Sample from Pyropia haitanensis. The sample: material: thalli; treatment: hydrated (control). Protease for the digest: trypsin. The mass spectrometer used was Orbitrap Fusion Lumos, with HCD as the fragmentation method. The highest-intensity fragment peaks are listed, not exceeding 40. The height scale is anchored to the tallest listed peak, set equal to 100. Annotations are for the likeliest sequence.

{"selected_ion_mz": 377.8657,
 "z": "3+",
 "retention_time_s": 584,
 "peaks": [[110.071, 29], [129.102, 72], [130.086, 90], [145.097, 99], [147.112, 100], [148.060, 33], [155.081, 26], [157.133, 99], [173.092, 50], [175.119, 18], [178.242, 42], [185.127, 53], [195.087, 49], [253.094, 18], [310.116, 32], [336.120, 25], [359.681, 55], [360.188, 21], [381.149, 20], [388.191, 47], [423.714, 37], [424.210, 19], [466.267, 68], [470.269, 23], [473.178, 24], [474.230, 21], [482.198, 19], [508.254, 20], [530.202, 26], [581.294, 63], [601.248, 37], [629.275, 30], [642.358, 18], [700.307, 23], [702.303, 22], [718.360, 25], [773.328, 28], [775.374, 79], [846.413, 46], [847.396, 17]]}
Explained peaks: 147.112 (y1+); 466.267 (y4+); 581.294 (y5+); 718.360 (y6+); 359.681 (y6++); 775.374 (y7+); 388.191 (y7++); 846.413 (y8+); 423.714 (y8++); 474.230 (y9++); 185.127 (b2+); 129.102 (y1-H2O+); 130.086 (y1-NH3+); 157.133 (a2+); 145.097 (int AT-CO); 155.081 (int AT-H2O); 173.092 (int AT); 195.087 (int GH); 253.094 (int HD); 310.116 (int GHD); 336.120 (int DYG); 381.149 (int AGHD); 473.178 (int GHDY); 110.071 (imm(H))
Match: LATAGHDYGVK (99%)
Molecular formula: C50H78N14O16
Matched intensity: 76%
Cleavage: one end was not made by the enzyme
Order not shown by the fragments: L1-A2, Y8-V10